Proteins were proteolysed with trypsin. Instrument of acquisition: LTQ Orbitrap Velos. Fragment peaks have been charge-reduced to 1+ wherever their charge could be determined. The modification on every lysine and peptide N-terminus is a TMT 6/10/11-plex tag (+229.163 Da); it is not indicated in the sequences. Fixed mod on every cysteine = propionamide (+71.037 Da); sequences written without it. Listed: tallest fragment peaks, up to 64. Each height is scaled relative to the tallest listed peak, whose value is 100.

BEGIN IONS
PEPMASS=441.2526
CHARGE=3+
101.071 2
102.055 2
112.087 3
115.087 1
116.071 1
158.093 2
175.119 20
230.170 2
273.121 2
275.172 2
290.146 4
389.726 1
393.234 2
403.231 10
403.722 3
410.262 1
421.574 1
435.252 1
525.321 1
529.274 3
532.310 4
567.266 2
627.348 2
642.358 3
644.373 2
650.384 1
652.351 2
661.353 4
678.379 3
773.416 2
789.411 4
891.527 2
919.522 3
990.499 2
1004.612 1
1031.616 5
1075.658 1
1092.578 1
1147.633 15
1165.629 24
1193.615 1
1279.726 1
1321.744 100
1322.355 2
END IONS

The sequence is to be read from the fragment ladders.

Precursor m/z 441.2526 at 3+ works out to 1320.736 Da neutral mass.

We read the y series from the C-terminus, starting from water plus a proton (19.018):
y1 175.119: +156.101 = R
y2 290.146: +115.027 = D
y3 403.231: +113.085 = L/I
y5 644.373: +241.142 = possibly L/I + Q (order not shown)
y6 773.416: +129.043 = E
Intact peptide (MH+) less the final y ion: 548.33 = possibly R + Y, after taking off the terminal +229.16 (order not shown)

Series: b; read from: N-terminus; start: a proton (1.007):
b1 393.234: +392.227 = Y with the terminal +229.16
b3 678.379: +285.145 = possibly E + R, or V + W (order not shown)
b5 919.522: +241.143 = possibly L/I + Q (order not shown)
b7 1147.633: +228.111 = possibly D + L/I, or E + V, or M + P (order not shown)
Difference between MH+ less water and the last b ion: 156.10 = R

The complement of y 773.416 lies 156.10 from b 393.234: R

The steps fix YRE<gap 241.143>LDR, where a mass stands for residues that they leave open. I and L are not distinguished.

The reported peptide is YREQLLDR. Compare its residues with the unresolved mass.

Gap 241.143 -> QL (241.143)
Peptide mass: 1320.735 Da (calculated).

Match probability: 99%
What each peak is:
mz,ion
175.119,y1
290.146,y2
403.231,y3
644.373,y5
773.416,y6
393.234,b1
275.172,b2 2+
678.379,b3
403.722,b4 2+
919.522,b5
1147.633,b7
158.093,y1-NH3
273.121,y2-NH3
627.348,y5-NH3
532.310,b2-NH3
661.353,b3-NH3
789.411,b4-NH3
650.384,a3
891.527,a5
435.252,precursor-H2O 3+
1321.744,precursor
101.071,imm. Q
102.055,imm. E
112.087,imm. R-NH3
230.170,whole tag